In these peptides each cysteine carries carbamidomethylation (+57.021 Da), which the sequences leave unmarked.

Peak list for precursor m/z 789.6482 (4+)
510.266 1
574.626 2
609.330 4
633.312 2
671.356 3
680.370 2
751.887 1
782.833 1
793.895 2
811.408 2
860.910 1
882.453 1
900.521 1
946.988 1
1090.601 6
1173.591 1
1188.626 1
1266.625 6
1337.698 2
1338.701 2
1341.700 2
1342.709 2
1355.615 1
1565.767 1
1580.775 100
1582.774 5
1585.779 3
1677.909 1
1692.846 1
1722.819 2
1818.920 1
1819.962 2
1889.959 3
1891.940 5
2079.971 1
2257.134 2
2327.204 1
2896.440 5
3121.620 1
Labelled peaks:
* 510.266 = y4
* 609.330 = y5
* 680.370 = y6
* 811.408 = y7
* 882.453 = y8
* 1266.625 = y12
* 1582.774 = b14
* 1818.920 = b16
* 1889.959 = b17
* 1565.767 = b14-NH3
* 2257.134 = b21-NH3
Sequences that fit:
- FLQEQGHRAEATTLHVAPQ(+0.98)GTAMAVSTFR - 0.55
- FLQEQGHRAEATTLHVAPQGTAMAVSTFR isolated at M+1 - 0.30
Either deamidation, or the instrument picked a heavier isotope.
Species: Homo sapiens

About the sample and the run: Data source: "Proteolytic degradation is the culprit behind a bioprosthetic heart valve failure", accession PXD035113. Species sampled: Homo sapiens. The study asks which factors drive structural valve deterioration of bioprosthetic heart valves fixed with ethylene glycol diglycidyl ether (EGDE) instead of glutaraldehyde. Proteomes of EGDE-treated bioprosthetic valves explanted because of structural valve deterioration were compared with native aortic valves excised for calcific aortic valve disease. For digestion, trypsin was used. What were the spectra measured on? maXis.